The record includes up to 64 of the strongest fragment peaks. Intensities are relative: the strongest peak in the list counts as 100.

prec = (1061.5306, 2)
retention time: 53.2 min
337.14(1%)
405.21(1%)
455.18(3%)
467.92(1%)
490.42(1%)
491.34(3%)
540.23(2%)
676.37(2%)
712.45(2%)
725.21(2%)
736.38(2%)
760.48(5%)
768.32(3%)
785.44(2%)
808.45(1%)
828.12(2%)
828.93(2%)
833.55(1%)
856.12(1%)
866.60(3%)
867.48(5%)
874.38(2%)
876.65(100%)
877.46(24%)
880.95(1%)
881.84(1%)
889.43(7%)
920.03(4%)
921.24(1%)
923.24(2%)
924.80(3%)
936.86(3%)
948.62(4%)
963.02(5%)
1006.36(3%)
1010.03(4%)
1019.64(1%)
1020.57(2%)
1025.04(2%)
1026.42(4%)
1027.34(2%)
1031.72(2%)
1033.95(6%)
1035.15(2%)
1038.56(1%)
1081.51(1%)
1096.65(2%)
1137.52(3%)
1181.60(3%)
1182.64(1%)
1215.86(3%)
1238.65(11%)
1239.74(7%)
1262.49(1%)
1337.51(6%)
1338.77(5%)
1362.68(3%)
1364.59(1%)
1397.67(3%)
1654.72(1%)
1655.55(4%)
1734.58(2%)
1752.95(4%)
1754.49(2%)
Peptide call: LIGSPPGYVGYEEGGQLTER (almost certain, 99%)
Modifications: none
Chemical formula: C94H144N24O32
Bonds covered: 9 of 19
Precursor neutral mass: 2121.047 Da
Peaks accounted for: y3 405.21, y7 760.48, b8 785.44, b9-H2O 866.60, y16(2+) 876.65, y8 889.43, y17(2+) 920.03, y18(2+) 948.62, y10 1181.60, y10 M+1 1182.64, y11 1238.65, y11 M+1 1239.74, b13 1362.68

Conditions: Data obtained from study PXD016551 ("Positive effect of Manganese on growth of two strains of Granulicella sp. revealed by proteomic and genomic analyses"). The sample originates from Granulicella sp. The study tests how manganese, the trace element that best enhanced growth, changes the cytosolic proteome of two Acidobacteria strains (Granulicella sp. 5B5 and WH15) isolated from decaying wood. Cultures grown in PSYL5 medium with MnCl2 or without trace elements were harvested at day 4 in triplicate, and protein lanes were cut into gel slices for LC-MS/MS. Sample details: strain: 5B5; genome: CP046444; material: cells (cytosolic protein extract); time: day 4 of growth; medium: PSYL5 medium. The protease here was trypsin. Peptides were fragmented with CID and the spectra were recorded on LTQ Orbitrap Velos. Low-resolution MS/MS; allow 0.5 m/z on fragment masses.